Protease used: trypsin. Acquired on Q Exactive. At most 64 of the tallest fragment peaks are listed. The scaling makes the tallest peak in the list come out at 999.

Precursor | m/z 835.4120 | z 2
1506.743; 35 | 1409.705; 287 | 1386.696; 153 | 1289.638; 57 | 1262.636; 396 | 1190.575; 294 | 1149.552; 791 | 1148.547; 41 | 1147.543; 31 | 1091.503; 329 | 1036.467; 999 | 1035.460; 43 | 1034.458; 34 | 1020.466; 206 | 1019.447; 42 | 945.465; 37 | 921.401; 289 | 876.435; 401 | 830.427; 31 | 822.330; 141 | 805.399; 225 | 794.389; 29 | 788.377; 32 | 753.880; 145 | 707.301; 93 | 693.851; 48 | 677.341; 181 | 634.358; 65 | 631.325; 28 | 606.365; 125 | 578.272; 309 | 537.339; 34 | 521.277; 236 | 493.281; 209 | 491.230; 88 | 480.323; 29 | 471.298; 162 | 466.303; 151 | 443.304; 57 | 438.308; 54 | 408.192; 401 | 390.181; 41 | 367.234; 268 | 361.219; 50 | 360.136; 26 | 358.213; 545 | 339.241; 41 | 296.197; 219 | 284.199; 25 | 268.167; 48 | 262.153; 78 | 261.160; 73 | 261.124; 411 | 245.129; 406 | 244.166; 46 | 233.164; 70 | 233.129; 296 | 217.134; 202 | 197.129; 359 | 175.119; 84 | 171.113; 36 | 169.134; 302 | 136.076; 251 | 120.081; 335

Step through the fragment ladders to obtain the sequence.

Taking the precursor at m/z 835.4120 with its charge of 2+, we get a neutral mass of 1668.809 Da.

Beginning at water plus a proton (19.018), read the y ions from the C-terminus:
y1 175.119: +156.101 = R
y2 262.153: +87.034 = S
y3 361.219: +99.066 = V
y5 578.272: +217.053 = a gap, perhaps C(+57.02) + G
y6 677.341: +99.069 = V
y7 805.399: +128.058 = Q
y8 876.435: +71.036 = A
y9 1036.467: +160.032 = C(+57.02)
y10 1149.552: +113.085 = L/I
y11 1262.636: +113.084 = L/I
y12 1409.705: +147.069 = F
The whole peptide (MH+) lies 260.11 above the last y ion, matching a gap, perhaps L/I + M(+15.99), or P + Y

From a start of one proton (1.007), the b ions read from the N-terminal end:
b2 261.124: +260.117 = a gap, perhaps L/I + M(+15.99), or P + Y
b3 408.192: +147.068 = F
b4 521.277: +113.085 = L/I
b5 634.358: +113.081 = L/I
b6 794.389: +160.031 = C(+57.02)

Reading, N- to C-terminus: (260.117 Da)FLLC(+57.02)AQV(217.053 Da)VSR (unresolved stretches are given as masses). I and L are not distinguished.

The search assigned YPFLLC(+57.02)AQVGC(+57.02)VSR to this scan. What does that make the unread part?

The gap of 260.117 is YP, calculated 260.116.
The gap of 217.053 is GC(+57.02), calculated 217.052.
Total: 1668.812 Da calculated, 1668.809 Da from the precursor.

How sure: 99%
Marked peaks:
1036.467 y9+
1149.552 y10+
358.213 internal PFL
261.124 b2+
245.129 internal PF
408.192 b3+
876.435 y8+
1262.636 y11+
120.081 Imm-F
578.272 y5+
233.129 a2+
1409.705 y12+
136.076 Imm-Y
521.277 b4+
805.399 y7+
493.281 a4+
217.134 internal PF-CO
677.341 y6+
471.298 internal PFLL
753.880 y13++
606.365 a5+
175.119 y1+
262.153 y2+
261.160 internal FL
233.164 internal FL-CO
634.358 b5+
361.219 y3+
1019.447 y9-NH3+
390.181 b3-H2O+
788.377 y7-NH3+
794.389 b6+
631.325 internal PFLLC(+57.02)
360.136 internal C(+57.02)AQ